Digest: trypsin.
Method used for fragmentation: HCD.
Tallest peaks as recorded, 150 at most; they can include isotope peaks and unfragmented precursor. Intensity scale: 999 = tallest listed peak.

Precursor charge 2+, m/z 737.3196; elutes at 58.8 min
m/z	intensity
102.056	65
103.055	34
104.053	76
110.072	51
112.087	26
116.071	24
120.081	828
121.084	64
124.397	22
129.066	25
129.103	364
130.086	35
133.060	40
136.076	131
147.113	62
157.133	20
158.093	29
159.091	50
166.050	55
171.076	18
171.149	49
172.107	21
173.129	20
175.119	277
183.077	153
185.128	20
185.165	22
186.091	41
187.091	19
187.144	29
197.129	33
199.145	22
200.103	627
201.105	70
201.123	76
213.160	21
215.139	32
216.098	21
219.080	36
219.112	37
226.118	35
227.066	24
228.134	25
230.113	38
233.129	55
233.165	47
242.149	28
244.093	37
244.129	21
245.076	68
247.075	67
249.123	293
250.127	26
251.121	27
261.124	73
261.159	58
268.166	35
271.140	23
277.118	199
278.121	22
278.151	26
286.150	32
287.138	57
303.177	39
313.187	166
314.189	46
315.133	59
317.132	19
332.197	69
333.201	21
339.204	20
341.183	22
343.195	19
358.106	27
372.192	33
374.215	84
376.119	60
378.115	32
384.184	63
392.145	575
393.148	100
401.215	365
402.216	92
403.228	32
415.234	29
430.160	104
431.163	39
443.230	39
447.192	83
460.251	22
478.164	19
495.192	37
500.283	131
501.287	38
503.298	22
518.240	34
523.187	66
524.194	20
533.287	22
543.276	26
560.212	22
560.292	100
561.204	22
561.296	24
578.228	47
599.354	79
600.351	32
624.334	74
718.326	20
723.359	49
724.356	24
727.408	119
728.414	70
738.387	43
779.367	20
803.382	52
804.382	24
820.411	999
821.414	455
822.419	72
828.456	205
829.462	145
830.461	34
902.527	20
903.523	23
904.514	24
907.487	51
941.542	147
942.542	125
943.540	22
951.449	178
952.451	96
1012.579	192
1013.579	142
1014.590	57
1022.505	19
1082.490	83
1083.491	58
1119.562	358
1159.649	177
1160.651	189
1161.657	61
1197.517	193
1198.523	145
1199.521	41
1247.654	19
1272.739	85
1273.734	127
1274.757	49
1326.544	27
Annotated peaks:
102.056,immonium E
104.053,immonium M
112.087,immonium R-17
120.081,immonium F
121.084,immonium F isotope
136.076,immonium Y
158.093,y_1-17
159.091,immonium W
172.107,int AQ-28
175.119,y_1
200.103,int AQ
201.105,int AQ isotope
219.080,int DM-28
227.066,int ED-18
233.129,int PY-28
245.076,int ED
247.075,int DM
249.123,a_2
250.127,a_2 isotope
261.124,int PY
277.118,b_2
278.121,b_2 isotope
286.150,y_2-17
303.177,y_2
358.106,int EDM-18
374.215,y_3
376.119,int EDM
378.115,int DMM
392.145,b_3
393.148,b_3 isotope
495.192,a_4
518.240,int PYWA
523.187,b_4
524.194,b_4 isotope
560.292,y_4
561.296,y_4 isotope
723.359,y_5
724.356,y_5 isotope
803.382,y_6-17
804.382,y_6-17 isotope
820.411,y_6
821.414,y_6 isotope
822.419,y_6 2nd isotope
951.449,y_7
952.451,y_7 isotope
1082.490,y_8
1083.491,y_8 isotope
1197.517,y_9
1198.523,y_9 isotope
1199.521,y_9 2nd isotope
First choice: FEDMMPYWAQR (prob. 0.99)
Modified residues: none
Calculated mass: 1472.6217 Da
Precursor mass error: +2.0 ppm
Cleavages seen: 9 of 10
Observed mass: 1472.625 Da
Cleavage: one end was not made by the enzyme
Stretches of unproven order: F1-E2